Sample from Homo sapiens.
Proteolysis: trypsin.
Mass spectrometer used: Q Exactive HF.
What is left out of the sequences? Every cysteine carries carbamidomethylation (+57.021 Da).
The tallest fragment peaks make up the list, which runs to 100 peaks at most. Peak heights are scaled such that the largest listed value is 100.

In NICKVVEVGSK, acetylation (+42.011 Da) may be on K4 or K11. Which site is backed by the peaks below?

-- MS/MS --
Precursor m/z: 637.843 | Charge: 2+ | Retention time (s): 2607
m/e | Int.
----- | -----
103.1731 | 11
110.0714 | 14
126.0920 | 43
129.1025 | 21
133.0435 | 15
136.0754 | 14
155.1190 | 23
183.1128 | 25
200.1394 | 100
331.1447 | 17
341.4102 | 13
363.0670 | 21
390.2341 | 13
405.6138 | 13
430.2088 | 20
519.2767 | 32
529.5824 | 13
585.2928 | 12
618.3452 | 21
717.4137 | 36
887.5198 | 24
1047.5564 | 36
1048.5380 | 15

Checked against y5 at 519.2767, y6 at 618.3452 and y7 at 717.4137: K4 fits, no fit for K11. NICK[+42.0106]VVEVGSK, with K4 as the site.

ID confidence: 99%
Peaks accounted for:
390.2341	y4
519.2767	y5
618.3452	y6
717.4137	y7
887.5198	y8
1047.5564	y9
129.1025	y1-H2O
200.1394	a2
331.1447	internal-CK[+42.0106]
430.2088	internal-CK[+42.0106]V
126.0920	immonium K(ac)-NH3
133.0435	immonium C(cam)